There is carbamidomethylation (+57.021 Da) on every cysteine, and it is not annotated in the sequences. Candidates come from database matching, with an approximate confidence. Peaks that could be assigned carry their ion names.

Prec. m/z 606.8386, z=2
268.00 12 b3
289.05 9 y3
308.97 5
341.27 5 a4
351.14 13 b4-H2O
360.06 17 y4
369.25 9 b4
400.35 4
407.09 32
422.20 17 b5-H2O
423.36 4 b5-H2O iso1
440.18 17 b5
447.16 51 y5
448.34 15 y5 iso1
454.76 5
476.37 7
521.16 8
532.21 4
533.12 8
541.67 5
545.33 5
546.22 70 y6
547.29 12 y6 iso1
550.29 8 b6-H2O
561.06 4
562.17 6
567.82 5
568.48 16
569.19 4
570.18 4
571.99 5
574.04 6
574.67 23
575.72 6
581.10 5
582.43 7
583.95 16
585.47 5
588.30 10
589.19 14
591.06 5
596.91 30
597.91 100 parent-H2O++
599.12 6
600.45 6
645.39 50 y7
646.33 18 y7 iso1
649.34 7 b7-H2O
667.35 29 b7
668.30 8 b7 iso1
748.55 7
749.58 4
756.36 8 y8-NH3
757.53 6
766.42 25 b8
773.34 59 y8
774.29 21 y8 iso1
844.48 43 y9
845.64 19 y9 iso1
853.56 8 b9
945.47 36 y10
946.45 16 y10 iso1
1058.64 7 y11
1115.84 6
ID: PGLTAQVVSAGGR (near certain, 99%)
Chemical formula: C51H89N17O17
Theoretical neutral mass: 1211.6622 Da
Error: +0.3 ppm
Share of listed intensity explained: 71%
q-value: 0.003

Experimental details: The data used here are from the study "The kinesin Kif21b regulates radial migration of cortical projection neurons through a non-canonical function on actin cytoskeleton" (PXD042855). Biological source: Mus musculus. Sample conditions: material: brain cortex; time: embryonic day 18. Protein digestion was performed with trypsin. Spectra were recorded on Orbitrap Exploris 480 using CID fragmentation. Low-resolution MS/MS; allow 0.5 m/z on fragment masses.